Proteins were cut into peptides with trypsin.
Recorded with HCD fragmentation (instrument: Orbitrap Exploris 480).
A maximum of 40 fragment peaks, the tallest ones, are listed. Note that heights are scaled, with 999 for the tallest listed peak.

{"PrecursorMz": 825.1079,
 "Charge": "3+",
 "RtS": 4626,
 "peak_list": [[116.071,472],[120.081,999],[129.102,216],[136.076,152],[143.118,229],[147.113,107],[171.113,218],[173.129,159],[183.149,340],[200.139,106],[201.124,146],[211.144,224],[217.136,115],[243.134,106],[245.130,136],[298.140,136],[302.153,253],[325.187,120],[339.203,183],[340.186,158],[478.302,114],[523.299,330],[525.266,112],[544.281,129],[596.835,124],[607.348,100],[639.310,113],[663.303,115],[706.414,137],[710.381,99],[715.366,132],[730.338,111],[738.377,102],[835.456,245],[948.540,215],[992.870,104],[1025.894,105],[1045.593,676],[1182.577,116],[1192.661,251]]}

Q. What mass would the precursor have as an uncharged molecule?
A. 2472.302 Da = 3 × (m/z − 1.00728).

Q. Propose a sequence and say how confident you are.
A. AVMLEPIQGEGGVFPLEVEFLAK
Match confidence: 99%

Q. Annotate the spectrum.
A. 147.113 y1; 478.302 y4; 607.348 y5; 706.414 y6; 835.456 y7; 948.540 y8; 1045.593 y9; 523.299 y9(2+); 1192.661 y10; 596.835 y10(2+); 171.113 b2; 302.153 b3; 544.281 b5; 1182.577 b12; 129.102 y1-H2O; 200.139 y2-H2O; 201.124 y2-NH3; 143.118 a2; 183.149 PI-CO internal; 211.144 PI internal; 217.136 ML-CO internal; 243.134 LE internal; 245.130 ML internal; 339.203 PIQ internal; 340.186 LEP internal; 525.266 PIQGE internal; 715.366 PLEVEF internal; 120.081 imm. F